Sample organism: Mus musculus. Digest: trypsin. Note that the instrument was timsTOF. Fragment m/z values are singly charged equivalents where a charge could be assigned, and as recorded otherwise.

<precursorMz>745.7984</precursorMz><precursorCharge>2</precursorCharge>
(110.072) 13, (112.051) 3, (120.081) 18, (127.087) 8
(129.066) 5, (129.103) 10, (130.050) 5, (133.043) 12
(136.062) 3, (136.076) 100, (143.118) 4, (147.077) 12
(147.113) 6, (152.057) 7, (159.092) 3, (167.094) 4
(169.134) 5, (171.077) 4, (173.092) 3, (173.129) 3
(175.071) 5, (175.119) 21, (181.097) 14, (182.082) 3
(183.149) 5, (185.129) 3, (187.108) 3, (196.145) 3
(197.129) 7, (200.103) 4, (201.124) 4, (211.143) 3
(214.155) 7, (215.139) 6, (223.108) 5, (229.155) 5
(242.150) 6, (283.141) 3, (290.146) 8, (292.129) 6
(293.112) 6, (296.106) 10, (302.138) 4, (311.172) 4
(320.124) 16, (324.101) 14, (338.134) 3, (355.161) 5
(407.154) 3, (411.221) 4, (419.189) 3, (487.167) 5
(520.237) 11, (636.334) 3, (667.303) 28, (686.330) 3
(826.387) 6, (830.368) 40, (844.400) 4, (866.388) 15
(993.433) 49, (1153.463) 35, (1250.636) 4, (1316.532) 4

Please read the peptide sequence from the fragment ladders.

The precursor ion at m/z 745.7984 carries charge 2+, so its neutral mass is 1489.582 Da.

y ions read from the C-terminal end; the starting point is water plus a proton (19.018):
y1 175.119: +156.101 = R
y2 290.146: +115.027 = D
y3 419.189: +129.043 = E
y4 520.237: +101.048 = T
y5 667.303: +147.066 = F
y6 830.368: +163.065 = Y
y7 993.433: +163.065 = Y
y8 1153.463: +160.030 = C(+57.02)
y9 1316.532: +163.069 = Y
Gap from the last y ion to MH+: 174.06 = tentatively S + S

b series (read from the N-terminus; start 1.007, a proton):
b2 175.071: +174.064 = tentatively S + S
b3 338.134: +163.063 = Y

These singly charged ions give only part of the sequence: [gap 174.064]YC[Carbamidomethyl]YYFTEDR.

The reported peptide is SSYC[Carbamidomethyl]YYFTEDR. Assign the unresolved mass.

The gap of 174.064 is SS, calculated 174.064.
Calculated mass 1489.582 Da; observed 1489.582 Da.

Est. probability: 99%
Ion assignments: {"120.081": "imm F", "133.043": "imm C(cam)", "136.076": "imm Y", "147.077": "a2+", "175.071": "b2+", "175.119": "y1+", "290.146": "y2+", "296.106": "YC[Carbamidomethyl]-CO internal", "320.124": "b3-H2O+", "324.101": "YC[Carbamidomethyl] internal", "338.134": "b3+", "419.189": "y3+", "487.167": "YC[Carbamidomethyl]Y internal", "520.237": "y4+", "667.303": "y5+", "830.368": "y6+", "993.433": "y7+", "1153.463": "y8+", "1316.532": "y9+"}